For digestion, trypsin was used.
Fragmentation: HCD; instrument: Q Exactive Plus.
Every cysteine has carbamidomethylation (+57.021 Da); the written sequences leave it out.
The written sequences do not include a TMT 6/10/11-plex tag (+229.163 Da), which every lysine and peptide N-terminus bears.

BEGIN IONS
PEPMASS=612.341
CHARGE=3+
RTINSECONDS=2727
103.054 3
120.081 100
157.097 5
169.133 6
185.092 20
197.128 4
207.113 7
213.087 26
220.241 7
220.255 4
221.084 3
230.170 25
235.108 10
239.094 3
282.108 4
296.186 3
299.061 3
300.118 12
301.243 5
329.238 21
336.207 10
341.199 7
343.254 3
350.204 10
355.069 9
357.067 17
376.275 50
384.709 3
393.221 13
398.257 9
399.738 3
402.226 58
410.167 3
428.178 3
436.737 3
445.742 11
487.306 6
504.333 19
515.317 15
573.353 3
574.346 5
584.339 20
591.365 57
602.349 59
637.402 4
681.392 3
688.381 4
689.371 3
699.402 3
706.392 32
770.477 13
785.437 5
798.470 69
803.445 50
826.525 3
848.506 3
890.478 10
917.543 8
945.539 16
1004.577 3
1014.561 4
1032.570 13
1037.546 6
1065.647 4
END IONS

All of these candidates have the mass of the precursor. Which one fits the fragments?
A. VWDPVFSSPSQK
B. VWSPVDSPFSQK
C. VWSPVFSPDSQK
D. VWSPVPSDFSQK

VWSPVFSPDSQK, candidate C. Matched fragment ions of the b and y series: 6 for A, 10 for B, 17 for C and 10 for D.

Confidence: confident
Fragment assignments:
Imm-F: 120.081
internal SP-CO: 157.097
internal PV-CO: 169.133
internal SP: 185.092
internal PV: 197.128
internal FS-CO: 207.113
internal PD: 213.087
whole tag: 230.170
internal FS: 235.108
internal SPD-H2O: 282.108
y3++: 296.186
internal SPD: 300.118
a1: 301.243
b1: 329.238
y1: 376.275
y5-H2O++: 393.221
y5++: 402.226
internal PDSQ: 428.178
y6-H2O++: 436.737
y6++: 445.742
y2-NH3: 487.306
y2: 504.333
b2: 515.317
y3-H2O: 573.353
b3-H2O: 584.339
y3: 591.365
b3: 602.349
b4-H2O: 681.392
y4-H2O: 688.381
y4-NH3: 689.371
b4: 699.402
y4: 706.392
a5: 770.477
y5-H2O: 785.437
b5: 798.470
y5: 803.445
y6: 890.478
a6: 917.543
b6: 945.539
a7: 1004.577
b7-H2O: 1014.561
b7: 1032.570
y7: 1037.546